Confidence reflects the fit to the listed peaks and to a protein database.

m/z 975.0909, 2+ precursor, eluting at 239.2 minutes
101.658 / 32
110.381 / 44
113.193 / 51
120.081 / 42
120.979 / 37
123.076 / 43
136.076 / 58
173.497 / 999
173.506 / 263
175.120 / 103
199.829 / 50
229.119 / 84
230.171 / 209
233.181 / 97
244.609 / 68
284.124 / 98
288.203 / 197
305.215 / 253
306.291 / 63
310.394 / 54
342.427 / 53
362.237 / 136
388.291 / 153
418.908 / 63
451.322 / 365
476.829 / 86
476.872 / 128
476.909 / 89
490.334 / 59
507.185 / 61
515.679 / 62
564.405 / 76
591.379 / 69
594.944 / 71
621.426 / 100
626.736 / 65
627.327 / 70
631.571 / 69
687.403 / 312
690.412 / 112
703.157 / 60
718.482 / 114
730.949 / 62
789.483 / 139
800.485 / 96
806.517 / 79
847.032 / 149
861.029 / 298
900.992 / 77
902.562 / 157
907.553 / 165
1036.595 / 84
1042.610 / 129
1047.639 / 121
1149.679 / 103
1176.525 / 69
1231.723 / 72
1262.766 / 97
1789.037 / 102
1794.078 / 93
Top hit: [+304.2071]-GPLDLIETGQGLK[+304.2071] (90%)
Share of listed intensity explained: 28%
Backbone bonds with an ion: 8 of 12
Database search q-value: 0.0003
Protein match: Pleckstrin homology-like domain family B member 1 (Phldb1, Q6PDH0)
Position in protein: 22-34
Protein's organism: Mus musculus
Neutral mass: 1948.167 Da
Assigned peaks: 451.32 y1 | 687.40 b4 | 305.22 whole tag | 907.55 y6 | 789.48 y5-17 | 362.24 b1 | 1042.61 b7 | 1149.68 y8 | 621.43 y3 | 1262.77 y9 | 800.49 b5 | 1036.60 y7 | 564.41 y2

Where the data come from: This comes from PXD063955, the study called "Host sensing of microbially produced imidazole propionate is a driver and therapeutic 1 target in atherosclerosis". In terms of species, the sample is from Mus musculus. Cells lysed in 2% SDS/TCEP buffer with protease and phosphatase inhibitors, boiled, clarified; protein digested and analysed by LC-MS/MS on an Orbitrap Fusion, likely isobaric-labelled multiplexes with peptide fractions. Digestion: trypsin. Acquisition: HCD on Orbitrap Fusion.